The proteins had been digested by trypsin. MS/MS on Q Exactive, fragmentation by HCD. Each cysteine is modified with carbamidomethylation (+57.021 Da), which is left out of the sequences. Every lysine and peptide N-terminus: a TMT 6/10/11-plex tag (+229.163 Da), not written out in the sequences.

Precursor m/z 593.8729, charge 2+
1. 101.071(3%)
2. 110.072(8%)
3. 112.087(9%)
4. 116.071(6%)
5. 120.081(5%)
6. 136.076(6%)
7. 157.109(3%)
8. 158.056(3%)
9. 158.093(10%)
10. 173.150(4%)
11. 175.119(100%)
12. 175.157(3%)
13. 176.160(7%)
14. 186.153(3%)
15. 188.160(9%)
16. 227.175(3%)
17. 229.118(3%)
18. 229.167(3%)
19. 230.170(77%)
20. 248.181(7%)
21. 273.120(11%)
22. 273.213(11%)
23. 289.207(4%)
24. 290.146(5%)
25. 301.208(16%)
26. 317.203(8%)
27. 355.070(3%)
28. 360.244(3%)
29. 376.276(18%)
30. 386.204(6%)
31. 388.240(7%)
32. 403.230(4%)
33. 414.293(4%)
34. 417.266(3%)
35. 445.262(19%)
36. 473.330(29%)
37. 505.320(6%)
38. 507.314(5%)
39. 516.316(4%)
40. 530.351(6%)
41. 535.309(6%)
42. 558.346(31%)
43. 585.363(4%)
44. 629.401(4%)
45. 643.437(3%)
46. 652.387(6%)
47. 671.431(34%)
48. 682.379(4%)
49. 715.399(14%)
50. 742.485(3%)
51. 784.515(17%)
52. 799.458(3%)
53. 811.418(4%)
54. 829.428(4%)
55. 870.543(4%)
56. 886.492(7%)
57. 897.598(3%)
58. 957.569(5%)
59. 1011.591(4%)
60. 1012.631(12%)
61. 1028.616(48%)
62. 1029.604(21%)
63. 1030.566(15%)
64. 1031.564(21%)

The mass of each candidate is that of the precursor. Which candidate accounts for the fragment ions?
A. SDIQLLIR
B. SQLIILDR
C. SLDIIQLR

Option B: SQLIILDR.

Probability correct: 99%
Peak annotations:
175.119,y1
290.146,y2
403.230,y3
516.316,y4
629.401,y5
742.485,y6
870.543,y7
317.203,b1
445.262,b2
558.346,b3
671.431,b4
784.515,b5
897.598,b6
1012.631,b7
157.109,y1-H2O
158.093,y1-NH3
273.120,y2-NH3
386.204,y3-NH3
289.207,a1
417.266,a2
530.351,a3
643.437,a4
585.363,precursor-NH3²⁺
227.175,internal LI
229.118,internal LD
101.071,immonium Q
112.087,immonium R-NH3
230.170,cleaved tag